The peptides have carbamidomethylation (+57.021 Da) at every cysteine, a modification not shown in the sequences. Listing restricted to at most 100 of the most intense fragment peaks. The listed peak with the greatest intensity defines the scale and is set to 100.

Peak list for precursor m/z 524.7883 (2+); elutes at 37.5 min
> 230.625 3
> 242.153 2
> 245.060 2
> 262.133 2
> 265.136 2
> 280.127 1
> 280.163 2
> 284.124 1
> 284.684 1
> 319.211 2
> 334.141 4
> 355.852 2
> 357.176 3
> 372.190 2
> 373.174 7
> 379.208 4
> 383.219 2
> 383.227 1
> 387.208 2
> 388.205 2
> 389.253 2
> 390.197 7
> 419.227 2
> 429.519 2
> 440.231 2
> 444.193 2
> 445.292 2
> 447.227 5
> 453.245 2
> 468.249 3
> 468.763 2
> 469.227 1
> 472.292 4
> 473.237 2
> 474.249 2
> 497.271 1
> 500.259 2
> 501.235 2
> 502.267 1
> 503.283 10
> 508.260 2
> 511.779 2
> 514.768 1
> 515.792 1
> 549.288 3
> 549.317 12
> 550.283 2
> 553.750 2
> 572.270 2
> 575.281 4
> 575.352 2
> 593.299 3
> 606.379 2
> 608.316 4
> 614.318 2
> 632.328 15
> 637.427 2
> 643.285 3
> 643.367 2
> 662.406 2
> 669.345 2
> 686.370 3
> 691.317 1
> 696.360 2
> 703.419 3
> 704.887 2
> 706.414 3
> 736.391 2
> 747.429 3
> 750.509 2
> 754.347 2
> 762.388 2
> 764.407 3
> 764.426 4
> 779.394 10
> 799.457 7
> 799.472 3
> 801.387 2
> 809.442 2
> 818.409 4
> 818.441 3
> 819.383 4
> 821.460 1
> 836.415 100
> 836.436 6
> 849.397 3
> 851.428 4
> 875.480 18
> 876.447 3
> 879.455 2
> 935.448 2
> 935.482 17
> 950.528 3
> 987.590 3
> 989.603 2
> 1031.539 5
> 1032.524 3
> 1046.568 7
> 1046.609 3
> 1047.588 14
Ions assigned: 390.197 = y3 +QDK | 503.283 = y4 +L | 632.328 = y5 +E | 779.394 = y6 +F | 836.415 = y7 +G | 935.482 = y8 +V | 468.249 = y8(2+) | 372.190 = y3-18 | 373.174 = y3-17 | 614.318 = y5-18 | 818.409 = y7-18 | 819.383 = y7-17 | 242.153 = int LQ | 334.141 = int GFE | 357.176 = int LQD | 447.227 = int GFEL
Top hit: LVGFELQDK (prob. 99%)
Mass error: +1.9 ppm | From protein: Aminomethyltransferase (gcvT, A0A3M7LE30) | Location: 282-290 | Order not shown by the fragments: Q7-K9

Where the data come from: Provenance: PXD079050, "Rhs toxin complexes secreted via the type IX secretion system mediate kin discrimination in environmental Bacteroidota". Biological source: Chryseobacterium nematophagum. Conditions of this sample: material: culture supernatant (secreted proteins); time: overnight culture; extract: TCA precipitation. Enzyme used for proteolysis: trypsin. MS/MS acquired on timsTOF HT.